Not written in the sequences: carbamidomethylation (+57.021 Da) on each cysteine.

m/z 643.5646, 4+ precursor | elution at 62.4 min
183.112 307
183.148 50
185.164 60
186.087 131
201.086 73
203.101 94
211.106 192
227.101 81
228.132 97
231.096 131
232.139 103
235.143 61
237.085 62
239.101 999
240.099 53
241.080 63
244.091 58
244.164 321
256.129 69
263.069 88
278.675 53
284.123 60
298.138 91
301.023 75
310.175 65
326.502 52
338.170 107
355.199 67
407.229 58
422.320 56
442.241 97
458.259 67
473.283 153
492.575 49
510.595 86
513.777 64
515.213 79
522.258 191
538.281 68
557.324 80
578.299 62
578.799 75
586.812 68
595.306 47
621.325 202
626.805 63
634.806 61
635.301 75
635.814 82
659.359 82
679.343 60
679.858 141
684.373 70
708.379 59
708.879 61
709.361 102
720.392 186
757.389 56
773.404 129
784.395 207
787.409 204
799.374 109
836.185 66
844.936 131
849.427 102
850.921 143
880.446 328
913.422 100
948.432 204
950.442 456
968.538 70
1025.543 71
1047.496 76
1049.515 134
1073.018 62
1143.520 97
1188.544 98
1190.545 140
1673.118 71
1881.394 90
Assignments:
y3 +M[Oxidation]IK	407.229
y4 +D	522.258
y5 +V	621.325
y6 +Y	784.395
y7 +E	913.422
y9 +TE	1143.520
b4	442.241
b6 +KN	684.373
b9 +VNA	968.538
b10 +G	1025.543
b11²⁺ +F	586.812
b13²⁺ +NA	679.343
b15³⁺ +AT	510.595
y4-CH4SO	458.259
y5-CH4SO	557.324
y6-CH4SO	720.392
y7-CH4SO	849.427
b11-NH3²⁺	578.299
b11-NH3²⁺ M+1	578.799
Leading candidate: VRADKNVNAGFNAATEEYVDM[Oxidation]IK - secure, 99%
Theoretical neutral mass: 2570.2435 Da | Intensity explained: 21% | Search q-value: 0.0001 | Organism: Nitrospira moscoviensis | Precursor neutral mass: 2570.229 Da

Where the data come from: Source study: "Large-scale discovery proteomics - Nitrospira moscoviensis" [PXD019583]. The sample material stems from Nitrospira moscoviensis. Conditions of this sample: run type: fraction series; strain: M-1; genome: NZ_CP011801.1; material: cells; medium: NOB mineral salts medium with nitrite; setting: membrane bioreactor, steady state; extract: soluble protein fraction, high pH reversed-phase fractionated; fraction: high pH fraction 4. The peptides result from digestion with trypsin. The measurements were made on Q Exactive.